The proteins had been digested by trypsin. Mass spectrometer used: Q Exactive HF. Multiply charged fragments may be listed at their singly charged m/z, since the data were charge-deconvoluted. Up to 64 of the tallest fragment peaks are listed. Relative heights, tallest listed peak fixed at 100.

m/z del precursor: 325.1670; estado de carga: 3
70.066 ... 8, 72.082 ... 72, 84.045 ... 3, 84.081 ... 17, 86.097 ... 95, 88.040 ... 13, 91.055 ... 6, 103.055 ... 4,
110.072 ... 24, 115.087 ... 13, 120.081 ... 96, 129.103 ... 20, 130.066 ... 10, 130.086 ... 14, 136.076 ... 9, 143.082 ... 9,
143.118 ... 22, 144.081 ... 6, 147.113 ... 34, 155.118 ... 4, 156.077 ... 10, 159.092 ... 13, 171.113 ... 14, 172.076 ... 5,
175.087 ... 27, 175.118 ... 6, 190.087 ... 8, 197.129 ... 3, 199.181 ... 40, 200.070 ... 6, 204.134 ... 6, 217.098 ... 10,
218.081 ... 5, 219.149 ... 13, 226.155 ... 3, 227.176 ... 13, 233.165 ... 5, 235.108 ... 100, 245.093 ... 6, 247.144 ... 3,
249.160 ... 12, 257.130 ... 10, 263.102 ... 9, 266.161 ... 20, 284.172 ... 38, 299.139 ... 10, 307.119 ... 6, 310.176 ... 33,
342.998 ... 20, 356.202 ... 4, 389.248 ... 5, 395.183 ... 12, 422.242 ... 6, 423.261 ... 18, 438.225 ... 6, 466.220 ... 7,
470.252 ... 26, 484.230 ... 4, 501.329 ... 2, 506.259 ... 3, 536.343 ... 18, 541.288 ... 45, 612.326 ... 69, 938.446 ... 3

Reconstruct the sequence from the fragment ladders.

The uncharged mass of the precursor at m/z 325.1670 (3+) is 972.479 Da.

Reading the y ions from the C-terminus, with water plus a proton (19.018) as the start:
y1 147.113: +128.095 = K
y2 284.172: +137.059 = H
y3 470.252: +186.080 = W
y4 541.288: +71.036 = A
y5 612.326: +71.038 = A
From the final y ion to the full peptide (MH+): 361.16 = a gap (residues unknown)

Sequence with mass gaps: [gap 361.16]AAWHK.

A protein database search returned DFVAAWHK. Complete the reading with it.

DFV weighs 361.164, for the gap of 361.16.
Total: 972.482 Da calculated, 972.479 Da from the precursor.

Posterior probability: 0.99
Marked peaks:
235.11 a2
120.08 immonium F
72.08 immonium V
612.33 y5
541.29 y4
284.17 y2
147.11 y1
470.25 y3
110.07 immonium H
143.12 int(VA-CO)
129.10 y1-H2O
266.16 y2-H2O
84.08 immonium K-NH3
130.09 y1-NH3
171.11 int(VA)
115.09 int(AA-CO)
88.04 a1
219.15 int(FV-CO)
159.09 immonium W
395.18 int(AWH)
143.08 int(AA)
263.10 b2
466.22 int(AAWH)
245.09 b2-H2O
356.20 y6^2
247.14 int(FV)